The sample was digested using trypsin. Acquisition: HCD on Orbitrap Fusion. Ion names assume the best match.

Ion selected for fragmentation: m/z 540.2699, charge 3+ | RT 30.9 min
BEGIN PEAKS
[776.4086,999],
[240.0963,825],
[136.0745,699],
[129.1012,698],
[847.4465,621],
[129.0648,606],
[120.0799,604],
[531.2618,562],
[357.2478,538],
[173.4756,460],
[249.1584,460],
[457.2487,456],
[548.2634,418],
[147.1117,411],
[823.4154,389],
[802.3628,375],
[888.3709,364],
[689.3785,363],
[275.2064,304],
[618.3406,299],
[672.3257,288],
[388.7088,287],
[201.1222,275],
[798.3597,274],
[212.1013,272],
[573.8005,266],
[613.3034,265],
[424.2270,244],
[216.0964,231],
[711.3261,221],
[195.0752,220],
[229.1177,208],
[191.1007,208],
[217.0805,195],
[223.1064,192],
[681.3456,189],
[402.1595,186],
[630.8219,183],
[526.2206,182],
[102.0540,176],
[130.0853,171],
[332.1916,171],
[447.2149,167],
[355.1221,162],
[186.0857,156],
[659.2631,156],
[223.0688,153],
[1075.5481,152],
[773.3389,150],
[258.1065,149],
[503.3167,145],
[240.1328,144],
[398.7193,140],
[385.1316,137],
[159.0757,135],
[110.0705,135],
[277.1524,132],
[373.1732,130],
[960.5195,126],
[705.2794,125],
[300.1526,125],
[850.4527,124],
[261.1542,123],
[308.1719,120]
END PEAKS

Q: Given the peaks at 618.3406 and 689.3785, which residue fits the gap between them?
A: With a residue mass of 71.0371, alanine (A) matches the gap of 71.0379.

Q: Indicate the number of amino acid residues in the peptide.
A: The peptide has 15 residues.

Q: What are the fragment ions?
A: 147.1117 y1; 275.2064 y2; 503.3167 y4; 618.3406 y5; 689.3785 y6; 776.4086 y7; 388.7088 y7++; 847.4465 y8; 424.2270 y8++; 1075.5481 y10; 573.8005 y11++; 630.8219 y12++; 681.3456 y13++; 258.1065 b2; 659.2631 b6; 129.1012 y1-H2O; 130.0853 y1-NH3; 240.0963 b2-H2O; 526.2206 b5-H2O; 102.0540 a1; 300.1526 internal ADL; 402.1595 internal TNAD

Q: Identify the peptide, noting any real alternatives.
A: EQTNADLASADVEKK - 99%

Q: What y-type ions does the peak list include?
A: y1, y2, y4, y5, y6, y7, y8, y10, y11, y12 and y13.

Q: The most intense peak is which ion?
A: The ion observed at m/z 776.4086 is y7. It represents the last 7 residues (SADVEKK), charge 1+.

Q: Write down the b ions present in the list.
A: b2 and b6.

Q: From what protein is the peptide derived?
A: Troponin cardiac muscle isoforms-like protein (ROHU_001063, A0A498P2N6), residues 103 to 117; the same sequence is also encoded elsewhere (other genes: 1).